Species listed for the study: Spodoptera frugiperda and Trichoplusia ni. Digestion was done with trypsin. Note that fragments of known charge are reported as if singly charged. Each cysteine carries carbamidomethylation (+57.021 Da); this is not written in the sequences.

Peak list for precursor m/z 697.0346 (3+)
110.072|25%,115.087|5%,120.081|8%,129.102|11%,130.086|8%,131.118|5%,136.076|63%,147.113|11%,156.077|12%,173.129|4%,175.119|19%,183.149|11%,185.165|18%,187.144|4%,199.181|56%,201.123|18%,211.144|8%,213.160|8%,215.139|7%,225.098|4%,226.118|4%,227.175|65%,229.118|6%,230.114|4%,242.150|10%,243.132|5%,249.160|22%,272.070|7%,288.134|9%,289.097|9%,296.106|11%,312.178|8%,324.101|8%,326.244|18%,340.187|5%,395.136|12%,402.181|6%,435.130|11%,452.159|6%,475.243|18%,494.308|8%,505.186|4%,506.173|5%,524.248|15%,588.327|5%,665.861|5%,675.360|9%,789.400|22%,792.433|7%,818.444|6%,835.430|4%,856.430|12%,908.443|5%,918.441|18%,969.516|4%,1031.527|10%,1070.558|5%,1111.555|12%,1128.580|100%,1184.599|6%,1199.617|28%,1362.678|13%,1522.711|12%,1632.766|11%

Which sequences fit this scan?
LLVIQCYAPLENSIYHR
Est. probability: 99%

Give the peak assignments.
1128.580: y9; 227.175: b2; 136.076: Imm-Y; 199.181: a2; 1199.617: y10; 110.072: Imm-H; 789.400: y6; 175.119: y1; 201.123: SI internal; 918.441: y7; 326.244: b3; 475.243: y3; 185.165: LV-CO internal; 1362.678: y11; 1522.711: y12; 395.136: CYA internal; 1111.555: y9-NH3; 183.149: PL-CO internal; 1632.766: y13-H2O; 296.106: CY-CO internal; 242.150: IQ internal; 1031.527: y8; 289.097: QC internal; 675.360: y5; 324.101: CY internal; 312.178: y2; 213.160: LV internal; 211.144: PL internal; 215.139: LE-CO internal; 402.181: IQC internal; 452.159: QCY internal; 340.187: PLE internal; 588.327: y4; 243.132: LE internal; 173.129: SI-CO internal

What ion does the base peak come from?
Peak m/z 1128.580 -> y9: the last 9 residues (PLENSIYHR), charge 1+.